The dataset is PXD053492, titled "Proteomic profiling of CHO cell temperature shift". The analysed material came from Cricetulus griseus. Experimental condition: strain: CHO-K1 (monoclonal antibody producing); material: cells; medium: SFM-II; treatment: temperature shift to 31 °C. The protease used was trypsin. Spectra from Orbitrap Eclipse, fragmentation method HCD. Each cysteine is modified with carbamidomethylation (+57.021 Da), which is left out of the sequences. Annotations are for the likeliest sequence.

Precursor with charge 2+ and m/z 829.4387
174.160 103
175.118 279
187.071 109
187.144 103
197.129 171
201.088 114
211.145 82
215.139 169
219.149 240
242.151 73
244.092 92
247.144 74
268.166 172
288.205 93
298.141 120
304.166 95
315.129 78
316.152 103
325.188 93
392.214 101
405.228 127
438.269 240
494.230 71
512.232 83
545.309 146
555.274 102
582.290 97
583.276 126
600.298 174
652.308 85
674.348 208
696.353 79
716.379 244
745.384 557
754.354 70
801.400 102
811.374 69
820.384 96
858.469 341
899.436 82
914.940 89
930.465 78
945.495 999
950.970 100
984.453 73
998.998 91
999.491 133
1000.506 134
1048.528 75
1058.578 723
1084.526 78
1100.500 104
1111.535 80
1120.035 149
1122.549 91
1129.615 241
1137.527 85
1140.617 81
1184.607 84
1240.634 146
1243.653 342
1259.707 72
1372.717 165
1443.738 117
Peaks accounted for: y1 = 175.118 | y2 = 288.205 | y4 = 545.309 | y5 = 674.348 | y6 = 745.384 | y7 = 858.469 | y8 = 945.495 | y9 = 1058.578 | y10 = 1129.615 | y11 = 1243.653 | y12 = 1372.717 | y13 = 1443.738 | b2 = 215.139 | b6 = 600.298 | b2-18 = 197.129 | b3-18 = 268.166 | b5-17 = 512.232 | b6-18 = 582.290 | b6-17 = 583.276 | b7-17 = 696.353 | a2 = 187.144 | internal AE = 201.088 | internal QI = 242.151 | internal EN = 244.092 | internal AEN = 315.129
Top hit: LTAENALSLAEEQIR - 0.99
Modified residues: none | Theoretical neutral mass: 1656.8683 Da | Share of listed intensity explained: 58% | Bond coverage: 12 of 14